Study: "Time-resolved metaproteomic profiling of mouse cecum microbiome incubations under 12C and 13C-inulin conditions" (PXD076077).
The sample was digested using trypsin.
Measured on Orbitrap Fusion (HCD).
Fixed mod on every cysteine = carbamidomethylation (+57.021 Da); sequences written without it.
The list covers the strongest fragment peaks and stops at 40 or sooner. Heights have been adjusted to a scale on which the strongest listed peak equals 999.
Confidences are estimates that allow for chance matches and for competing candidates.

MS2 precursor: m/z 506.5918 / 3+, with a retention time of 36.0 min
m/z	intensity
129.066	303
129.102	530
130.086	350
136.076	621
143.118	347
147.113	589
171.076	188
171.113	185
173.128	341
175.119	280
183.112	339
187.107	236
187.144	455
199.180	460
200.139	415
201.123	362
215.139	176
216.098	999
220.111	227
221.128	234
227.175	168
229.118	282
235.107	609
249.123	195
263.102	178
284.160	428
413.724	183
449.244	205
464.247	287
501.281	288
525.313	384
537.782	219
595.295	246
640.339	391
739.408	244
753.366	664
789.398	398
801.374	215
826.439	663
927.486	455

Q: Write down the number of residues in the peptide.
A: A total of 13 residues.

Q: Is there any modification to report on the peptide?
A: No.

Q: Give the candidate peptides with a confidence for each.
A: TNIDFTSVDHQIK
Estimated confidence: confident, 99%

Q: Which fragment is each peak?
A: y1-H2O = 129.102; y1-NH3 = 130.086; y1 = 147.113; b2 = 216.098; y7++ = 413.724; y8++ = 464.247; y4 = 525.313; y9++ = 537.782; y10++ = 595.295; y5 = 640.339; y6 = 739.408; y7 = 826.439; y8 = 927.486